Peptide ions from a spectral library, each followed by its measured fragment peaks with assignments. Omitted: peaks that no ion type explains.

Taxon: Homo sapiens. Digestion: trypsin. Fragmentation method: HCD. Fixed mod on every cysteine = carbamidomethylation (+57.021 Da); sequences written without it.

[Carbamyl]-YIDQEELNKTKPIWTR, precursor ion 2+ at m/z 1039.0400
175.12 | 27% "y1"
179.08 | 26% "a1"
207.08 | 38% "b1"
229.12 | 3% "int ID"
243.15 | 4% "int NK"
244.09 | 14% "int DQ"
258.11 | 8% "int QE"
276.17 | 14% "y2"
320.16 | 14% "b2"
357.18 | 12% "int IDQ"
373.14 | 13% "int DQE"
387.15 | 8% "int QEE"
397.23 | 4% "int PIW"
435.19 | 12% "b3"
445.22 | 3% "y3-NH3"
462.25 | 15% "y3"
486.22 | 3% "int IDQE"
502.18 | 14% "int DQEE"
563.24 | 3% "b4"
672.38 | 100% "y5"
675.26 | 8% "b5-NH3"
692.29 | 10% "b5"
693.40 | 7% "y11++"
800.48 | 33% "y6"
812.95 | 6% "y13-H2O++"
813.44 | 21% "y13-NH3++"
821.95 | 13% "y13++"
879.46 | 14% "y14++"
901.53 | 52% "y7"
936.00 | 13% "y15++"
1029.62 | 29% "y8"
1126.64 | 8% "y9-NH3"
1143.66 | 35% "y9"
1256.75 | 30% "y10"
1385.79 | 22% "y11"
1405.69 | 4% "b11"
1514.83 | 17% "y12"
1642.89 | 4% "y13"
1740.90 | 4% "y14-NH3"
1757.90 | 11% "y14"
Confidence: high

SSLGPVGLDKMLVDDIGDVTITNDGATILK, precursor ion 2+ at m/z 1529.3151
129.10 | 19% "y1-H2O"
147.11 | 11% "y1"
215.14 | 14% "int TI"
244.13 | 11% "int DK"
254.15 | 19% "int GPV"
260.20 | 34% "y2"
343.20 | 11% "int GATI"
345.18 | 15% "b4"
373.28 | 24% "y3"
474.33 | 43% "y4"
482.26 | 26% "int PVGLD"
513.30 | 11% "a6"
523.29 | 11% "b6-H2O"
541.29 | 16% "b6"
545.36 | 12% "y5"
602.39 | 100% "y6"
610.35 | 16% "int PVGLDK"
693.39 | 12% "b8-H2O"
711.40 | 16% "b8"
717.41 | 25% "y7"
826.43 | 14% "b9"
831.45 | 30% "y8"
932.50 | 71% "y9"
954.53 | 15% "b10"
1045.58 | 17% "y10"
1067.55 | 15% "b11-H2O"
1085.56 | 40% "b11"
1146.63 | 30% "y11"
1198.65 | 37% "b12"
1245.70 | 29% "y12"
1297.71 | 25% "b13"
1298.72 | 26% "b13 M+1"
1412.75 | 25% "b14"
1417.75 | 29% "y14"
1418.75 | 31% "y14 M+1"
1520.80 | 17% "precursor-NH3++"
1640.85 | 11% "b16"
1641.86 | 13% "b16 M+1"
1645.85 | 19% "y16"
1646.86 | 22% "y16 M+1"
1760.89 | 22% "y17"
1761.89 | 26% "y17 M+1"
1812.90 | 13% "b18"
1813.91 | 20% "b18 M+1"
1859.94 | 11% "y18"
1860.94 | 16% "y18 M+1"
Confidence: high